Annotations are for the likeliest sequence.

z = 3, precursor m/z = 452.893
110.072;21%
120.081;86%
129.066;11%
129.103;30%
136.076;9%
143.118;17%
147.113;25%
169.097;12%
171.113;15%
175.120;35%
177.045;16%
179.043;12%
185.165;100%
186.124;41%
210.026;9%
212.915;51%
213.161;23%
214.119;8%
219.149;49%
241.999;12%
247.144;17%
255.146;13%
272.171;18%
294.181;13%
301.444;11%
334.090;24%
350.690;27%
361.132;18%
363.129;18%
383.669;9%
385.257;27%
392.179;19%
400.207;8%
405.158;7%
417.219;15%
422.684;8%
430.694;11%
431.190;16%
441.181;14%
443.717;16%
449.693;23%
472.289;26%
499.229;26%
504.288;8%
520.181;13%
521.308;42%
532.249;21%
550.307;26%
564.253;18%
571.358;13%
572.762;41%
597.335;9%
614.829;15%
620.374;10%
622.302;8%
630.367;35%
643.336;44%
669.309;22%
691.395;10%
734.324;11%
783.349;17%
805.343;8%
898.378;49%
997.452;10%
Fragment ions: 110.072 = immonium H, 120.081 = immonium F, 175.120 = y1+, 185.165 = a2+, 213.161 = b2+, 383.669 = y6-NH3++, 392.179 = y6++, 417.219 = y3+, 441.181 = y7-NH3++, 449.693 = y7++, 499.229 = y8++, 532.249 = y4+, 564.253 = y9-NH3++, 572.762 = y9++, 622.302 = y10++, 669.309 = y5+, 783.349 = y6+, 898.378 = y7+, 997.452 = y8+
Call: LVFVDNHDNQR 99%
Mods: none
Formula: C58H89N19O19
Calculated monoisotopic mass: 1355.6582 Da
Intensity explained: 40%
Cleavages seen: 9 of 10
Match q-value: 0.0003
Residues whose order the peaks leave open: N9-Q10

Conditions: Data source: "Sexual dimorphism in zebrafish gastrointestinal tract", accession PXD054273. The sample is from Danio rerio. Conditions of this sample: material: gastrointestinal tract. The proteins had been digested by trypsin. Mass spectrometer: Q Exactive HF. Fragmentation method: HCD.